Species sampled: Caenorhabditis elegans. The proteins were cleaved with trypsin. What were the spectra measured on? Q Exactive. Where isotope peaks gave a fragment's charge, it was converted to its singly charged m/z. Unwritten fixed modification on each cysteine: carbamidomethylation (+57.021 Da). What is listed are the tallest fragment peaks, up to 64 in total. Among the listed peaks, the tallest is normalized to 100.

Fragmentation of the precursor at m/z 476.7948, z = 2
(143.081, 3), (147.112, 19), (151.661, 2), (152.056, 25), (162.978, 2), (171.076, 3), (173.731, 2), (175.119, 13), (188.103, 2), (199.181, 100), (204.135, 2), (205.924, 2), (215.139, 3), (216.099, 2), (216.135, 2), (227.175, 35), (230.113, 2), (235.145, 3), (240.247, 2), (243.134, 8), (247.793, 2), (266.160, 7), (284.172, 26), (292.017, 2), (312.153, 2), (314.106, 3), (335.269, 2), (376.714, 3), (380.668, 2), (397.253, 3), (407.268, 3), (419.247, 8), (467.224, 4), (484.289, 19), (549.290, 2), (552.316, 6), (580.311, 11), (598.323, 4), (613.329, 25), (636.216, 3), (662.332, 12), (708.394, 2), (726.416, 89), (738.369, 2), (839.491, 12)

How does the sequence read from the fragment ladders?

Precursor at m/z 476.7948 and 2+, hence neutral mass 951.575 Da.

The y-ion series, read from the C-terminus, with a start of 19.018 (water plus a proton):
y1 147.112: +128.094 = K
y2 284.172: +137.060 = H
y3 397.253: +113.081 = L/I
y4 484.289: +87.036 = S
y5 613.329: +129.040 = E
y6 726.416: +113.087 = L/I
y7 839.491: +113.075 = L/I
Delta (MH+ - last y): 113.09 = L/I

Answer: the peptide is LLLESLHK, with calculated mass 951.575 Da. The ladders do not distinguish L from I.

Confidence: confident
Annotated peaks:
a_2 199.181
y_6 726.416
b_2 227.175
y_2 284.172
y_5 613.329
y_4 484.289
y_1 147.112
y_7 839.491
internal LE 243.134
y_2-H2O 266.160
internal ESLH 467.224
y_3 397.253
internal LE-CO 215.139
y_6-H2O 708.394